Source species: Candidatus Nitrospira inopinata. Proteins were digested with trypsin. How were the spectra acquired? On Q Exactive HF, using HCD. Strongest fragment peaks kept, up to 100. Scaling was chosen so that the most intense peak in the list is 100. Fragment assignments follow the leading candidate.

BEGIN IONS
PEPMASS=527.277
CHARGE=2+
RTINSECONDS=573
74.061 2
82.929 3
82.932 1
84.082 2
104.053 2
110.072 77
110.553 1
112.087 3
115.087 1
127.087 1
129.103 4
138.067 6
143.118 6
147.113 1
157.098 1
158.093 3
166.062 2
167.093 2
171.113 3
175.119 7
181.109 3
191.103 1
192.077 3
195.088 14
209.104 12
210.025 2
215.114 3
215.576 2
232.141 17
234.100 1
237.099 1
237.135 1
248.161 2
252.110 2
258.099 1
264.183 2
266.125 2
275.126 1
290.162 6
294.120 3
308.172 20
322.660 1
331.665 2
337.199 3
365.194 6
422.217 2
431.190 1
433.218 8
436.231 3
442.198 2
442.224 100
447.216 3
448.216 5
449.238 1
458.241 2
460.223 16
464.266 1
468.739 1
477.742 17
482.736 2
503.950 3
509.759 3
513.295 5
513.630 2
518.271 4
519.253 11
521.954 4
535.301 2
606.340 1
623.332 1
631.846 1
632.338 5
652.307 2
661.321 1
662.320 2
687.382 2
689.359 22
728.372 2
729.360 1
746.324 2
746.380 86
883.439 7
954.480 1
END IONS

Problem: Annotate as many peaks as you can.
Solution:
ion	m/z
y1	175.119
y2	232.141
y4	448.216
y5	519.253
y6	632.338
y7	689.359
y8	746.380
y9	883.439
y9++	442.224
y10	954.480
y10++	477.742
b2	171.113
b3	308.172
b4	365.194
b5	422.217
b6	535.301
b7	606.340
y1-NH3	158.093
y2-NH3	215.114
y4-NH3	431.190
y8-H2O	728.372
y8-NH3	729.360
y9-H2O++	433.218
y10-H2O++	468.739
b3-H2O	290.162
a2	143.118
a4	337.199
prec-H2O++	518.271
internal HG-CO	167.093
internal AH-CO	181.109
internal HG	195.088
internal AH	209.104
internal HGG	252.110
internal AHG	266.125
Imm-H	110.072
Imm-R-NH3	112.087

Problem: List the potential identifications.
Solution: VAHGGLASEGR
Estimated confidence: very strong
Other possibilities: nothing close

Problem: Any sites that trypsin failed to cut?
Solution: Zero missed sites.

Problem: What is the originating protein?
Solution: Uncharacterized protein (NITINOP_3198, A0A0S4KY45), residues 288 to 298.

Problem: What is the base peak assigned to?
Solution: The annotation at m/z 442.224 is y9++, which stands for the last 9 residues (HGGLASEGR), charge 2+.